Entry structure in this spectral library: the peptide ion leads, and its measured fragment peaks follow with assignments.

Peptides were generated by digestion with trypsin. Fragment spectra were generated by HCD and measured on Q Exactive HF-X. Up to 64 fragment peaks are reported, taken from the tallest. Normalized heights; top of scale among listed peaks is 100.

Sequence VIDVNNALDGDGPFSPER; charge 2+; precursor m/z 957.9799
106.509 = 16, 120.083 = 20 <immonium F>, 129.104 = 15, 147.115 = 20
175.121 = 33 <y1>, 185.168 = 59 <a2>, 187.111 = 13, 213.163 = 35 <b2>
228.138 = 14, 245.080 = 13, 262.121 = 14, 312.054 = 19
328.192 = 100 <b3>, 330.064 = 52, 362.208 = 26, 391.241 = 48
399.268 = 18 <a4>, 401.220 = 89 <y3>, 402.231 = 13, 427.260 = 16 <b4>
451.105 = 14, 464.185 = 18, 475.295 = 13, 488.254 = 49 <y4>
506.277 = 23, 514.233 = 22, 531.967 = 13, 610.295 = 15
638.326 = 13 <b6-NH3>, 663.234 = 14, 709.362 = 26 <b7-NH3>, 726.392 = 25 <b7>
732.383 = 16 <y6>, 776.072 = 23, 789.400 = 78 <y7>, 805.432 = 14
819.408 = 31, 860.138 = 16, 864.429 = 14, 877.372 = 13
889.507 = 15, 904.464 = 13, 921.444 = 71, 922.432 = 23
935.981 = 15, 940.622 = 15, 948.975 = 14 <precursor-H2O^2+>, 961.447 = 64 <y9>
1006.553 = 14, 1020.514 = 68, 1076.479 = 80 <y10>, 1109.580 = 17
1133.605 = 37, 1187.689 = 20, 1189.561 = 72 <y11>, 1229.610 = 14
1234.653 = 33, 1235.619 = 33, 1260.601 = 32 <y12>, 1306.671 = 15
1374.649 = 33 <y13>, 1397.716 = 14, 1420.704 = 13, 1488.697 = 37 <y14>
Assignment confidence: 99%

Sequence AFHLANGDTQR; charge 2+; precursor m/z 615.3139
110.073 = 67 <immonium H>, 119.083 = 3, 120.083 = 9 <immonium F>, 129.104 = 15
130.088 = 3, 136.041 = 3, 136.077 = 10, 138.068 = 5
147.115 = 6, 154.052 = 8, 175.121 = 19 <y1>, 185.131 = 3 <internal LA>
191.121 = 11 <a2>, 210.028 = 7, 212.024 = 5, 216.928 = 3
223.159 = 18 <internal HL-CO>, 230.117 = 9 <internal TQ>, 235.078 = 12, 240.138 = 6
251.154 = 25 <internal HL>, 280.116 = 4, 285.140 = 7 <internal FH>, 300.951 = 4
303.181 = 3 <y2>, 304.176 = 4, 312.184 = 4, 322.192 = 3 <internal HLA>
338.165 = 25 <b3-H2O>, 356.176 = 94 <b3>, 402.250 = 9, 404.231 = 24 <y3>
441.269 = 6 <a4>, 467.230 = 4, 469.263 = 19 <b4>, 497.253 = 5 <y9-H2O^2+>
497.747 = 7 <y9-NH3^2+>, 506.259 = 74 <y9^2+>, 540.299 = 8 <b5>, 574.281 = 4
576.279 = 11 <y5>, 579.793 = 6 <y10^2+>, 580.309 = 7, 597.793 = 6
606.308 = 5 <precursor-H2O^2+>, 606.802 = 11 <precursor-NH3^2+>, 690.325 = 28 <y6>, 695.343 = 4
716.349 = 4, 744.337 = 5 <y7-NH3>, 761.364 = 100 <y7>, 763.359 = 5
766.384 = 9, 846.420 = 5, 857.420 = 4 <y8-NH3>, 874.450 = 71 <y8>
894.447 = 6, 895.432 = 4, 898.372 = 5, 919.462 = 4
995.490 = 13, 1011.515 = 10 <y9>, 1012.503 = 4, 1118.463 = 6
Assignment confidence: 99%

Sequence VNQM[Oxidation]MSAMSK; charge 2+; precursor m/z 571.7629
101.073 = 26 <immonium Q>, 110.073 = 13, 120.083 = 30, 127.088 = 12
129.104 = 87 <y1-H2O>, 130.088 = 22 <y1-NH3>, 141.104 = 15, 147.115 = 37 <y1>
155.083 = 15, 169.099 = 23, 186.126 = 100 <a2>, 197.095 = 19 <b2-NH3>
214.122 = 92 <b2>, 216.138 = 10 <y2-H2O>, 226.122 = 13, 234.148 = 35 <y2>
243.111 = 15, 262.143 = 15, 283.142 = 9, 300.919 = 9
307.151 = 15, 325.154 = 10 <b3-NH3>, 327.207 = 17, 340.167 = 11
342.181 = 11 <b3>, 354.180 = 14, 365.191 = 17 <y3>, 369.200 = 10
372.191 = 21, 419.024 = 9, 436.227 = 20 <y4>, 444.729 = 12
456.199 = 26 <y8-H2O^2+>, 457.258 = 24, 465.202 = 10 <y8^2+>, 465.268 = 13
476.729 = 15, 504.710 = 17, 522.229 = 18 <y9^2+>, 523.261 = 31 <y5>
543.257 = 26, 549.294 = 25, 554.306 = 26, 563.314 = 9
566.297 = 13, 613.295 = 19, 654.303 = 40 <y6>, 662.333 = 10
690.334 = 31, 703.365 = 29, 733.374 = 24, 737.339 = 18 <y7-CH4SO>
761.369 = 46, 801.343 = 38 <y7>, 802.336 = 10, 816.449 = 29
865.395 = 15, 888.447 = 13, 912.373 = 16 <y8-NH3>, 929.370 = 13
929.526 = 28, 952.441 = 11, 1043.446 = 10 <y9>, 1054.412 = 19
Assignment confidence: 98%